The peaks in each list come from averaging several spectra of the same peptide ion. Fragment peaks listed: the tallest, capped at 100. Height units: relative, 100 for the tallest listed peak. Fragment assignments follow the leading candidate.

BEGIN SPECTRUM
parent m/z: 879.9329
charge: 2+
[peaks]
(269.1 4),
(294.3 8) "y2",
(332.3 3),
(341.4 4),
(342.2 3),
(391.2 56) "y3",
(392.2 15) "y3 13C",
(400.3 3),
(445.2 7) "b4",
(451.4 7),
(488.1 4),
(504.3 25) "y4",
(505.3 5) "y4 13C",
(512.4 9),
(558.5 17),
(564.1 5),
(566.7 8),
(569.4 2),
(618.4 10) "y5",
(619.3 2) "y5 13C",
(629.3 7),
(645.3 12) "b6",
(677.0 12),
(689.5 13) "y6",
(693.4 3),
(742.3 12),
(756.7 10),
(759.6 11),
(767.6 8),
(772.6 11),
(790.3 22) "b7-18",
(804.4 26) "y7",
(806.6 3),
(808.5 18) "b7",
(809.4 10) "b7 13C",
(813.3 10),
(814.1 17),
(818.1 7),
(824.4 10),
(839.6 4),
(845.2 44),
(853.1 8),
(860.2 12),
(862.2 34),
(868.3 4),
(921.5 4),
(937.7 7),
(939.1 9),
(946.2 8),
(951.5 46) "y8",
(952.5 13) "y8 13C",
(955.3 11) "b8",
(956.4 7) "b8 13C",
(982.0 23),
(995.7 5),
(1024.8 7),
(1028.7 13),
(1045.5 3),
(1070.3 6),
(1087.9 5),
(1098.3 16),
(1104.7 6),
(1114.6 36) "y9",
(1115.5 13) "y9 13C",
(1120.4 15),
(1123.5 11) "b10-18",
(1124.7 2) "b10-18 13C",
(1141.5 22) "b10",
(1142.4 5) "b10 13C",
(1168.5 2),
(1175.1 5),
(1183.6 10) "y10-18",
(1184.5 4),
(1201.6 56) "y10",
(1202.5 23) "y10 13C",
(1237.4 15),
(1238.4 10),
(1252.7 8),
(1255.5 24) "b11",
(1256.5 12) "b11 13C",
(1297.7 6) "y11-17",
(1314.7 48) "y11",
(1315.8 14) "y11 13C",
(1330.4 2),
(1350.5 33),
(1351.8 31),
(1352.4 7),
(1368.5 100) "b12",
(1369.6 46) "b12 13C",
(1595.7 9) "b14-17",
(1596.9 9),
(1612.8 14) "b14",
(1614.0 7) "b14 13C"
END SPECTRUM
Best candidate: DTDILSYFDANLPFK
Confidence in the match: firm
Modifications: none
Intensity explained: 58%
Bond coverage: 11 of 14
From protein: Tuberous sclerosis 2 protein homolog (tsc2, Q9UUG9)
Residues: 17-31
Stretches of unproven order: D1-I4

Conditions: The analysed material came from Schizosaccharomyces pombe. Frag. method: CID. Fragments were measured at unit resolution, so match them within 0.5 m/z.